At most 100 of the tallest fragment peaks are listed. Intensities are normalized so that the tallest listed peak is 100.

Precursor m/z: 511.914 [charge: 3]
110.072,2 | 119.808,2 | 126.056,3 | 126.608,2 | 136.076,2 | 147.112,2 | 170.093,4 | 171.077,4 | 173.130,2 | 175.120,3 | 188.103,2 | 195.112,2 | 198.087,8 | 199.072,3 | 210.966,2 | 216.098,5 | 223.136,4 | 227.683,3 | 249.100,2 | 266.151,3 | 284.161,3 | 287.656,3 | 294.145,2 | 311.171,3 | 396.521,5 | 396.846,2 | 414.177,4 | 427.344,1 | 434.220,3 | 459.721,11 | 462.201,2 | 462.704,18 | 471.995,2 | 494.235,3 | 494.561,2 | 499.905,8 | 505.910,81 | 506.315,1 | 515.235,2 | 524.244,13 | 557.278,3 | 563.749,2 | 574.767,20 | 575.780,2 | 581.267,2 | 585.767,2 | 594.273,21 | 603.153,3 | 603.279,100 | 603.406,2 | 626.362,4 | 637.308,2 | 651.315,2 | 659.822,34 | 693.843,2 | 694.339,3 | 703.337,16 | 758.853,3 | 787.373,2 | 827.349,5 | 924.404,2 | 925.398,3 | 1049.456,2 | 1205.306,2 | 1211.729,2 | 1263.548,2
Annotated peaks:
175.120 y1 +R
223.136 y3 2+ +NR
287.656 y4 2+ +E
459.721 y7 2+ +NTE
524.244 y8 2+ +E
574.767 y9 2+ +T
603.279 y10 2+ +G
659.822 y11 2+ +I
216.098 b2 +QS
557.278 y4-NH3
787.373 y6-NH3
515.235 y8-H2O 2+
594.273 y10-H2O 2+
198.087 b2-H2O
199.072 b2-NH3
311.171 b3-H2O
188.103 a2
505.910 precursor-H2O 3+
Candidate: QSIGTENTEENRR, probability 0.99
Chemical formula: C59H100N22O26 | Monoisotopic mass: 1532.7179 Da | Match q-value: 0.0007 | Protein: Fructose-bisphosphate aldolase A (ALDOA, P04075) | Species: Homo sapiens | Specificity: one end was not made by the enzyme

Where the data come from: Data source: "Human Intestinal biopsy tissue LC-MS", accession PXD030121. The sample is from Homo sapiens. Recorded for this sample: material: colon biopsy tissue; clinical group: severe ulcerative colitis; treatment: none (no infliximab history). Proteins were cut into peptides with trypsin. Fragment spectra were generated by HCD and measured on Orbitrap Exploris 480.